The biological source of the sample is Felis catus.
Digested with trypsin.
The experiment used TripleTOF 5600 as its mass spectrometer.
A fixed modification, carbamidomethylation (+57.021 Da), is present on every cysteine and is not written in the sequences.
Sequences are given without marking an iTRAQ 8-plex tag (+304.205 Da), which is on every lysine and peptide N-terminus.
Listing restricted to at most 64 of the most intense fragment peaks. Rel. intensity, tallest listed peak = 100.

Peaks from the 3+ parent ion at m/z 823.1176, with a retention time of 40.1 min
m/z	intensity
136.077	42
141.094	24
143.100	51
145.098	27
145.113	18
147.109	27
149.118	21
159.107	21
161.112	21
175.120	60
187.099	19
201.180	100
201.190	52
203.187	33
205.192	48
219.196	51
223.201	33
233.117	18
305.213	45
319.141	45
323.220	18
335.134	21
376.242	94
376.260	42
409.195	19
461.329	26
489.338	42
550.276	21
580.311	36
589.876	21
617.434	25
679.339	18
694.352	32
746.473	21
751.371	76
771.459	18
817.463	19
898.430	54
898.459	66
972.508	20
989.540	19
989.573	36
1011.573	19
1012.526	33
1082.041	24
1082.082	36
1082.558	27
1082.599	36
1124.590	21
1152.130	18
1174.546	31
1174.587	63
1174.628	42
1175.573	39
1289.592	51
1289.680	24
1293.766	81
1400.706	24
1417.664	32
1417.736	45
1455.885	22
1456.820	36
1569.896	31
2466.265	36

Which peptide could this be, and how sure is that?
ALKEQDYIFGNYIER [high, 99%]

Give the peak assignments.
1293.766 is b6, 751.371 is y6, 1174.587 is y9, 175.120 is y1, 898.430 is y7, 1289.592 is y10, 305.213 is intact tag, 319.141 is int FGN, 489.338 is b2, 136.077 is imm(Y), 580.311 is y4, 1456.820 is b7, 1082.599 is b13(2+), 694.352 is y5, 1417.664 is y11, 1569.896 is b8, 461.329 is b3(2+), 335.134 is int GNY, 589.876 is b5(2+)